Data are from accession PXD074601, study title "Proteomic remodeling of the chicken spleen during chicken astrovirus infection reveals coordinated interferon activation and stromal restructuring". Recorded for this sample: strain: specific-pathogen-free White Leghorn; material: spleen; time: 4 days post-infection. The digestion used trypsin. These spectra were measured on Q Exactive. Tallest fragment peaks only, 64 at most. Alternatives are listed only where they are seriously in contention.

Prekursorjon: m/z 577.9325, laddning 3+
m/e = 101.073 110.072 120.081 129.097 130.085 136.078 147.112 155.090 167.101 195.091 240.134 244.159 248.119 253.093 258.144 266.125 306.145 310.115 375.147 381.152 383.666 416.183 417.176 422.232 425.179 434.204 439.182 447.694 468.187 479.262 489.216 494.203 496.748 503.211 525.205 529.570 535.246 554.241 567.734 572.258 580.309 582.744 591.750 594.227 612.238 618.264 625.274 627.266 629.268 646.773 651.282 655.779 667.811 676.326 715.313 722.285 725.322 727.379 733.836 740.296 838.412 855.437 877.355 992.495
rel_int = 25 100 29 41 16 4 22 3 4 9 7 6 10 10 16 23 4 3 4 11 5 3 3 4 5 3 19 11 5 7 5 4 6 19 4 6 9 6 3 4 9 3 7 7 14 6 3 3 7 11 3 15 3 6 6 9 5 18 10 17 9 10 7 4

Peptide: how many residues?
Residue count: 16.

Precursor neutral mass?
The m/z less the proton mass (1.00728), all multiplied by 3, is 1730.776 Da.

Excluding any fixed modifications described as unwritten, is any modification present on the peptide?
No.

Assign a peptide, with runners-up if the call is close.
AGHDSGSQHQFTGFQK
Estimated confidence: 99%

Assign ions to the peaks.
101.073	a2
110.072	imm(H)
120.081	imm(F)
130.085	y1-NH3
147.112	y1
240.134	y4++
253.093	int. HD
258.144	y2-NH3
266.125	b3
306.145	int. FTG
310.115	int. GHD
381.152	b4
434.204	int. QFTG
439.182	b9++
468.187	b5
479.262	y4
494.203	b10-H2O++
496.748	y8++
503.211	b10++
525.205	b6
535.246	y14+++
567.734	b11-H2O++
572.258	p-NH3+++
580.309	y5
594.227	b7-H2O
612.238	b7
618.264	b12-H2O++
627.266	b12++
646.773	b13-H2O++
655.779	b13++
667.811	y12-NH3++
676.326	y12++
722.285	b8-H2O
725.322	y13-NH3++
727.379	y6
733.836	y13++
740.296	b8
838.412	y7-NH3
855.437	y7
877.355	b9
992.495	y8